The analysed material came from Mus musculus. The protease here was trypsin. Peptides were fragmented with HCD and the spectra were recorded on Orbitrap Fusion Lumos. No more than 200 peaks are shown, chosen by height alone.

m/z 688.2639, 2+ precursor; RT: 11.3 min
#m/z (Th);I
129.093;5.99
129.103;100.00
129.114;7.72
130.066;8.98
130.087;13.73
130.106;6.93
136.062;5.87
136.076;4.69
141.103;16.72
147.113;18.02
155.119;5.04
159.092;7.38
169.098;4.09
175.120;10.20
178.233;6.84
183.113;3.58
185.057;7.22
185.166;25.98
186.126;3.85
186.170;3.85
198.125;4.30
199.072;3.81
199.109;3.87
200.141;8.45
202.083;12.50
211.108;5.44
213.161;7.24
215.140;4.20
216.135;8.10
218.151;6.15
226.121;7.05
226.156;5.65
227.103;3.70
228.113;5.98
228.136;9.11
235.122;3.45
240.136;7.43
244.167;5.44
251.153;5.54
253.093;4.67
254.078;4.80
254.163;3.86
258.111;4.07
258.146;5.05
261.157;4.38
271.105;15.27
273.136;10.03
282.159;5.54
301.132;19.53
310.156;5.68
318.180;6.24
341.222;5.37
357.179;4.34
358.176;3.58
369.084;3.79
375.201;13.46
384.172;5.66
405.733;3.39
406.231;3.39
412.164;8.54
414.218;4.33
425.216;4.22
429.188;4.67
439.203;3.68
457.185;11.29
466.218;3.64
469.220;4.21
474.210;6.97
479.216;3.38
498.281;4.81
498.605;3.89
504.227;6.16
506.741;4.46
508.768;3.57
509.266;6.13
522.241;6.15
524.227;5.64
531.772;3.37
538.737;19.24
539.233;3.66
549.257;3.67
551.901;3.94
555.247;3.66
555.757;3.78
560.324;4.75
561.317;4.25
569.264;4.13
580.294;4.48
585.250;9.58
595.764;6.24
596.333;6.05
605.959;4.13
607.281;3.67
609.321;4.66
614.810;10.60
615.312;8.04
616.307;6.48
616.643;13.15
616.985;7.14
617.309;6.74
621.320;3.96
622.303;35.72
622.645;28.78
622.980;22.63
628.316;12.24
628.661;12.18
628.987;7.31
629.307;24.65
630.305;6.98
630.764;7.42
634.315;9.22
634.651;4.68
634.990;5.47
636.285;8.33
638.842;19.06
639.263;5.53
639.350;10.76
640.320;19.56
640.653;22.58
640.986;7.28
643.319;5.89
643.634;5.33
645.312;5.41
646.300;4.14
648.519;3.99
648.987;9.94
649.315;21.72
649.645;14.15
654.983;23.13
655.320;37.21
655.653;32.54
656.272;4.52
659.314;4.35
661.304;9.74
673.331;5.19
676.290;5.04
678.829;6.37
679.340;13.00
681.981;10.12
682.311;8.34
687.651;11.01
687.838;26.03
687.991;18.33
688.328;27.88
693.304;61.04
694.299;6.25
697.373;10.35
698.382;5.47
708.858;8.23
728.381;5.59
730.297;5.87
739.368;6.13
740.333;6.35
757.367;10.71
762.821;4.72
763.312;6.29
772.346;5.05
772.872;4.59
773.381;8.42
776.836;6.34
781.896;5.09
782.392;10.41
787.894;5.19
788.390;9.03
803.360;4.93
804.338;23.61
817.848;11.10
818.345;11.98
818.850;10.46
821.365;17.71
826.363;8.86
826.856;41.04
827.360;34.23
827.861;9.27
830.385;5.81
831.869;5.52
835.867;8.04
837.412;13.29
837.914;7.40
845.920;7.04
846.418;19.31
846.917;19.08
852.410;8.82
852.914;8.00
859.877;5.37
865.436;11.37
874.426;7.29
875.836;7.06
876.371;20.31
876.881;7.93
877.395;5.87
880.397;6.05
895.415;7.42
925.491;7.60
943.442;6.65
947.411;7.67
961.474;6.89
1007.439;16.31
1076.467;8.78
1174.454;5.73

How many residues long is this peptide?
Number of residues: 12.

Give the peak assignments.
129.10 (y1-H2O+), 130.09 (y1-NH3+), 147.11 (y1+), 159.09 (W immonium), 185.06 (b2-NH3+), 202.08 (b2+), 261.16 (y2+), 271.11 (b3-H3PO4+), 318.18 (y3+), 358.18 (y4-NH3+), 369.08 (b3+), 375.20 (y4+), 457.19 (b4-H3PO4+), 504.23 (y9++), 522.24 (y5+), 538.74 (y10-H3PO4++), 539.23 (y10-H3PO4++ iso1), 585.25 (b5-H3PO4+), 595.76 (y11-H3PO4++), 629.31 (y7-CH4SO+), 630.31 (y7-CH4SO+ iso1), 636.29 (y6+), 639.26 (prec-H3PO4++), 676.29 (y7-NH3+), 693.30 (y7+), 757.37 (y8-CH4SO+), 804.34 (y8-NH3+), 821.37 (y8+), 943.44 (y9-CH4SO+), 1007.44 (y9+), 1076.47 (y10-H3PO4+), 1174.45 (y10+)

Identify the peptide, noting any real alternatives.
SNS[+79.9663]WQGNM[+15.9949]GGNK (very strong, 99%)

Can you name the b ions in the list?
b2 and b3.